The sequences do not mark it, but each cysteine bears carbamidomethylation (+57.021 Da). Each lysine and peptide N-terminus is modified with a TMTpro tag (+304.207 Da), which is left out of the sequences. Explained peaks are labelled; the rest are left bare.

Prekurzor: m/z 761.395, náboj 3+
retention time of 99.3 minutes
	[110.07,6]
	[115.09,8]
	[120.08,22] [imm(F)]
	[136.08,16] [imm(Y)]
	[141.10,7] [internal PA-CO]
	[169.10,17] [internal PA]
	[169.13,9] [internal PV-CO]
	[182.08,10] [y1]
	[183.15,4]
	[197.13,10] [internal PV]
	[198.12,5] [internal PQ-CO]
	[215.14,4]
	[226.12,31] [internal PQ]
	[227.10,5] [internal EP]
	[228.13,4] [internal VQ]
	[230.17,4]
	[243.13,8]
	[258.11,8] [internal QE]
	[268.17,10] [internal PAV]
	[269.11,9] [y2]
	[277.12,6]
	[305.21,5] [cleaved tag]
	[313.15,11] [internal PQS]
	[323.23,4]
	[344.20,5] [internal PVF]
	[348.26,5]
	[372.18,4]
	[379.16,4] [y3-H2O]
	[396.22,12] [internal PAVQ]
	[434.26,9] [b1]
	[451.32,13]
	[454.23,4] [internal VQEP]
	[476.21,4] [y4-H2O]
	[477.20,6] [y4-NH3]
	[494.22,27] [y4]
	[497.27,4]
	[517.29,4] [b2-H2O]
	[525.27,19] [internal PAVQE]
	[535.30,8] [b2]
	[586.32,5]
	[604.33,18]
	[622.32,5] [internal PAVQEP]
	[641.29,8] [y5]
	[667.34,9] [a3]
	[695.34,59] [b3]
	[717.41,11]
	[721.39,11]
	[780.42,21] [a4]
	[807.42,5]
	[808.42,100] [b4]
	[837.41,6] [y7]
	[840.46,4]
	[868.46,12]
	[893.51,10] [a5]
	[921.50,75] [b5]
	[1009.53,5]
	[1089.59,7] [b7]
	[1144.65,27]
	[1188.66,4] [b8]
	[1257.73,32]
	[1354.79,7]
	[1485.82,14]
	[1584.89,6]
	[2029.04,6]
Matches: {"ETCLIPAVQEPVFPQSY": 0.99}
Molecular formula: C98[13C]7H161N21[15N]2O31S
Monoisotopic mass: 2281.1625 Da
Share of listed intensity explained: 72%
Backbone bonds with an ion: 12 of 16
Specificity: one end was not made by the enzyme
Residues whose order the peaks leave open: P6-A7, Q9-E10, P11-V12, P14-Q15

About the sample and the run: Origin (species): Rattus norvegicus. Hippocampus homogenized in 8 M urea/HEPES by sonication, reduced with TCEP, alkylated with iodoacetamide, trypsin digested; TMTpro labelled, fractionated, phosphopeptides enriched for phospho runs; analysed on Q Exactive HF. The sample: material: hippocampus; time: aged (70 weeks old at start); tmt mix: ethanol gavage and water gavage rats; fraction: 22. Digestion: trypsin. Source instrument: Q Exactive HF.